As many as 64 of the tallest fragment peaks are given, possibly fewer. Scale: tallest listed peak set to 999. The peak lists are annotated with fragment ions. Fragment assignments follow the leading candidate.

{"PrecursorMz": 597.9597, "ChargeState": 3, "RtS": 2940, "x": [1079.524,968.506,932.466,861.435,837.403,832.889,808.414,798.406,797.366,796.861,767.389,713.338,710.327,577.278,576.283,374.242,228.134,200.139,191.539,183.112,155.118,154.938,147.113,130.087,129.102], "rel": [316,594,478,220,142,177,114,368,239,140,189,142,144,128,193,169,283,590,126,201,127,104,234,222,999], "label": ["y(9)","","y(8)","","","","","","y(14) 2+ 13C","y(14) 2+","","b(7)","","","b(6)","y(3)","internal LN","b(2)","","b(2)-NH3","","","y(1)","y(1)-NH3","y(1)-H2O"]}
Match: KASMGTHFSELNDNLK
Assignment confidence: very likely
Intensity explained: 63%; Backbone bonds with an ion: 6 of 15; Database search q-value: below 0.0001

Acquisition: The sample comes from Bacillus atrophaeus ATCC 9372. The sample: strain: ATCC 9372; material: spores; extract: SDS-PAGE single band, trypsin digest. Digestion: trypsin. Mass spectrometer used: Q Exactive HF.